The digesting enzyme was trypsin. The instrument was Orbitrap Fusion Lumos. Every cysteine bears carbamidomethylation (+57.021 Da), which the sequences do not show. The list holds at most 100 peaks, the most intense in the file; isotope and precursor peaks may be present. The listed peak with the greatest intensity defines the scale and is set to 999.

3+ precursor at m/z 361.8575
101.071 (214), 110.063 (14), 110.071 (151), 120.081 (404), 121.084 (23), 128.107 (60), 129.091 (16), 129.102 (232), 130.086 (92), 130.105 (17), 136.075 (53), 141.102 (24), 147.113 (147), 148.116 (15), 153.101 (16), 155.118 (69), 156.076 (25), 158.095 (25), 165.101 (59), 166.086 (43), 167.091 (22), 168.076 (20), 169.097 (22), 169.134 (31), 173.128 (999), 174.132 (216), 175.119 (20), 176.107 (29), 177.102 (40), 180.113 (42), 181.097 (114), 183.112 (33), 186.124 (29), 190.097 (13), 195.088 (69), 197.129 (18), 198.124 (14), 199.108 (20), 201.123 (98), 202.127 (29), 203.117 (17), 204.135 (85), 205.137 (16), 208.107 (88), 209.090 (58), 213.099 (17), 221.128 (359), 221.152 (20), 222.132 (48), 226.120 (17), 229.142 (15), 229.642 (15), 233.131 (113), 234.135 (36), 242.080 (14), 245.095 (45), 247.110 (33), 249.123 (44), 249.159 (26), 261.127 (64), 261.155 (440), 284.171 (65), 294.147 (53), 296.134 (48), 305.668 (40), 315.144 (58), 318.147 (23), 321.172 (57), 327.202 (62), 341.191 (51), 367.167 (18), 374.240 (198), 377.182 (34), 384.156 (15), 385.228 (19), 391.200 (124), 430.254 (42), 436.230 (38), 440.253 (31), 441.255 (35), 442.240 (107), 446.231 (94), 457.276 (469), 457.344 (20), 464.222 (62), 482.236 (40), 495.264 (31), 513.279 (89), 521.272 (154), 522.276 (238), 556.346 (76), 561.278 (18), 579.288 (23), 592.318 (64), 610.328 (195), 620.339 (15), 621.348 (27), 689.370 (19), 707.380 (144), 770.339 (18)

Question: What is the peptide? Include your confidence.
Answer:
  TFQPPATGHK	99%

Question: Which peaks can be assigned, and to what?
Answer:
101.071 imm(Q)
110.071 imm(H)
120.081 imm(F)
121.084 imm(F) isotope
129.102 y1-H2O
130.086 y1-NH3
130.105 y1-H2O isotope
147.113 y1
148.116 y1 isotope
221.128 a2
222.132 a2 isotope
249.123 b2
284.171 y2
296.134 internal-TGH
305.668 y6^2+
341.191 y3
377.182 b3
442.240 y4
464.222 internal-PATGH
495.264 y5-H2O
513.279 y5
561.278 internal-PPATGH
592.318 y6-H2O
610.328 y6
689.370 y7-H2O
707.380 y7

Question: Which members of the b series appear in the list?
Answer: b2 and b3.

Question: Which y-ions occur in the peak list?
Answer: y1, y2, y3, y4, y5, y6 and y7.

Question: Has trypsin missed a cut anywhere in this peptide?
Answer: No.

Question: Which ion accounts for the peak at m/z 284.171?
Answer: The signal at m/z 284.171 is annotated y2: the last 2 residues (HK), charge 1+.